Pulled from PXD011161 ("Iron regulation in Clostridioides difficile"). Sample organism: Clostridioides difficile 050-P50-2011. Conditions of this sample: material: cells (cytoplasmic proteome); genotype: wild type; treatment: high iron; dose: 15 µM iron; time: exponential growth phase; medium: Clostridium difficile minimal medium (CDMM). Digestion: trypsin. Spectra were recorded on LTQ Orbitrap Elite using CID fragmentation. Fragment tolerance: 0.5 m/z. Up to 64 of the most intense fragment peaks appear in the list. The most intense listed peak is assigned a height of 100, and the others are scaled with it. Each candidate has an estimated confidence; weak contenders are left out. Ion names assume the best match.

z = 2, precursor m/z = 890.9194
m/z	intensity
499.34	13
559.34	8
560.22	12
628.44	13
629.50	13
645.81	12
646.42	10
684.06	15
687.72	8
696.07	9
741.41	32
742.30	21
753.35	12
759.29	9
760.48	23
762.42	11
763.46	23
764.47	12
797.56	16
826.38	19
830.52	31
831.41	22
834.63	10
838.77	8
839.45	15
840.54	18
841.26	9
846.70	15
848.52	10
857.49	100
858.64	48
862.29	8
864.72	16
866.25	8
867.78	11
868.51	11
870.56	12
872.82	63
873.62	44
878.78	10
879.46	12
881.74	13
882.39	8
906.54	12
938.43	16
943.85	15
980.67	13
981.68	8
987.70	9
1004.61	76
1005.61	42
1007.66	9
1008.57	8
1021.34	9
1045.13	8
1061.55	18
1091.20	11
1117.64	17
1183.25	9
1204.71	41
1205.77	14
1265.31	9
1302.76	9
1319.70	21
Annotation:
- y4, 499.34
- b5-18 or y9^2+, 559.34
- b5-17, 560.22
- y5, 646.42
- y12^2+, 696.07
- y6, 760.48
- y7-18, 839.45
- y7, 857.49
- y7 isotope, 858.64
- b8-18, 906.54
- y8, 1004.61
- y8 isotope, 1005.61
- y9, 1117.64
- y10, 1204.71
- y10 isotope, 1205.77
- y11, 1319.70
Putative IDs:
1. EFNADSIFPNFTHNK, 99%
Chemical formula: C81H113N21O25 | Theoretical neutral mass: 1779.8216 Da | Precursor error: +1.5 ppm | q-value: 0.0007 | Measured neutral mass: 1779.824 Da